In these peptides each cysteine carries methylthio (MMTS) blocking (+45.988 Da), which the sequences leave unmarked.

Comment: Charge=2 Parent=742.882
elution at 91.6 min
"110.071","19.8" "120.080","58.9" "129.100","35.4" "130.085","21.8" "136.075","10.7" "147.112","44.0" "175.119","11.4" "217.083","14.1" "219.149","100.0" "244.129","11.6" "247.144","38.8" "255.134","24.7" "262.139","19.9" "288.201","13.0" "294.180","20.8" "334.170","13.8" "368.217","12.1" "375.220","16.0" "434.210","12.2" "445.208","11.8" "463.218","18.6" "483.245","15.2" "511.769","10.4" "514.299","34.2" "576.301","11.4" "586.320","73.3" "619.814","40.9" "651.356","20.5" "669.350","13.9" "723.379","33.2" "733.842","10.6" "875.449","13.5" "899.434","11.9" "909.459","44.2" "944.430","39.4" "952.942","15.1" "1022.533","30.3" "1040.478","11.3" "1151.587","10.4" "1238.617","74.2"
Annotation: y(1) at 147.112, y(2) at 262.139, y(3) at 375.220, y(5) at 586.320, y(6) at 723.379, y(7) at 909.459, y(8) at 1022.533, y(8)(2+) at 511.769, y(9) at 1151.587, y(10) at 1238.617, y(10)(2+) at 619.814, y(11)(2+) at 669.350, b(2) at 247.144, b(3) at 334.170, b(4) at 463.218, b(5) at 576.301, b(7) at 899.434, y(1)-NH3 at 130.085, y(2)-H2O at 244.129, b(4)-H2O at 445.208, a(2) at 219.149, int(SE) at 217.083, imm H at 110.071, imm F at 120.080
Call: FVSEIWHPNIDK
Reliability: firm
Modified residues: none; Elemental formula: C70H101N17O19; Matched intensity: 71%; Bonds covered: 10 of 11; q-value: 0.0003; Protein match: E2 ubiquitin-conjugating enzyme (HPBE_LOCUS9038, A0A183FNG4); Position in protein: 87-98; Protein's organism: Heligmosomoides polygyrus; Precursor neutral mass: 1483.749 Da

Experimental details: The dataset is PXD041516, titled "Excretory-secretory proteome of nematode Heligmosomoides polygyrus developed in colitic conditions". The sample material stems from Heligmosomoides polygyrus bakeri. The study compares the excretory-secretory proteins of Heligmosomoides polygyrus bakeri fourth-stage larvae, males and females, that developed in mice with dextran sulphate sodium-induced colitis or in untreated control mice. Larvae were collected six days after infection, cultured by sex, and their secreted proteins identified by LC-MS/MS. Experimental condition: material: excretory-secretory products; time: L4 stage (6 days post infection). Proteins were digested with trypsin. The spectra were recorded on LTQ Orbitrap Elite.